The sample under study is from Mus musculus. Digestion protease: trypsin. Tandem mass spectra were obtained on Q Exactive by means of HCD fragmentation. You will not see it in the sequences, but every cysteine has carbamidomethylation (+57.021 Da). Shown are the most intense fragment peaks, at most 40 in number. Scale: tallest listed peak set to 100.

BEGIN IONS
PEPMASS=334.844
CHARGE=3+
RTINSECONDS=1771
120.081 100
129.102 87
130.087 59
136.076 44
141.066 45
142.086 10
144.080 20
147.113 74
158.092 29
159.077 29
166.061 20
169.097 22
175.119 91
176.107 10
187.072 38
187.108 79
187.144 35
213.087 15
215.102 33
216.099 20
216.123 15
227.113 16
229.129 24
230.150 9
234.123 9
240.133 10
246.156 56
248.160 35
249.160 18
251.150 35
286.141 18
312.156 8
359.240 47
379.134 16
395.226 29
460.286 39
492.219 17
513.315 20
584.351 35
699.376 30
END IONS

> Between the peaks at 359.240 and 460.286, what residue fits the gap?
Measured gap 101.046 versus residue mass 101.048: a match to threonine (T).

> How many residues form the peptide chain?
10 amino acid residues.

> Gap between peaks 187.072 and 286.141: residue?
gap=99.069; residue=valine (V); residue mass=99.068

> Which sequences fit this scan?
{"ADVDAATLAR": 0.99}

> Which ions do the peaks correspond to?
y1-NH3 = 158.092, a2 = 159.077, y1 = 175.119, b2 = 187.072, y2-NH3 = 229.129, y2 = 246.156, b3 = 286.141, y3 = 359.240, y4 = 460.286, y5-H2O = 513.315, y6-H2O = 584.351, y7-H2O = 699.376